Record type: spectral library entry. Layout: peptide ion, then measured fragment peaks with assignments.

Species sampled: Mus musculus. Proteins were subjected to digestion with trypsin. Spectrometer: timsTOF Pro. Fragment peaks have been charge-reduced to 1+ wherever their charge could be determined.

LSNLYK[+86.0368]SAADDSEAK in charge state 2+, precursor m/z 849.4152
moz=1697.821; height=100; annotation=p
moz=1683.887; height=1
moz=1679.800; height=4
moz=1270.580; height=5; annotation=y11
moz=1107.517; height=7; annotation=y10
moz=1034.555; height=1; annotation=b9
moz=963.520; height=1; annotation=b8
moz=893.383; height=12; annotation=y9
moz=841.915; height=1
moz=806.348; height=4; annotation=y8
moz=805.445; height=3; annotation=b6
moz=777.443; height=2
moz=749.357; height=2; annotation=y13^2+
moz=736.318; height=3
moz=735.314; height=1; annotation=y7
moz=664.276; height=4; annotation=y6
moz=591.311; height=7; annotation=b5
moz=564.314; height=1
moz=428.247; height=3; annotation=b4
moz=400.255; height=1; annotation=a4
moz=315.170; height=1; annotation=b3
How sure: strong

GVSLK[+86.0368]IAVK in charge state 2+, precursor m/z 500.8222
moz=1002.614; height=10
moz=1000.584; height=4
moz=999.543; height=3
moz=982.630; height=9
moz=911.569; height=1
moz=854.543; height=2; annotation=b8
moz=844.549; height=100; annotation=y7
moz=826.538; height=8; annotation=y7-18
moz=789.458; height=5
moz=769.516; height=1
moz=757.518; height=14; annotation=y6
moz=741.458; height=2
moz=738.460; height=1
moz=737.444; height=1; annotation=b7-18
moz=723.371; height=3
moz=700.477; height=2
moz=699.445; height=1
moz=684.443; height=1; annotation=b6
moz=680.431; height=1
moz=647.375; height=1
moz=644.434; height=29; annotation=y5
moz=641.420; height=4
moz=631.800; height=1
moz=631.342; height=1
moz=599.373; height=2
moz=596.380; height=1
moz=573.829; height=1
moz=573.385; height=1
moz=572.348; height=1
moz=571.333; height=2
moz=533.995; height=2
moz=528.338; height=2; annotation=SLK[+86.0368]I internal
moz=485.598; height=2
moz=478.205; height=1
moz=476.261; height=1
moz=472.816; height=1
moz=472.307; height=1; annotation=y8^2+
moz=435.736; height=1
moz=430.302; height=8; annotation=y4
moz=416.258; height=2
moz=415.261; height=1
moz=414.777; height=1
moz=398.246; height=1
moz=379.274; height=3
moz=328.223; height=2; annotation=LK[+86.0368] internal
moz=317.216; height=3; annotation=y3
moz=258.145; height=1
moz=226.116; height=2; annotation=b3-18
How sure: strong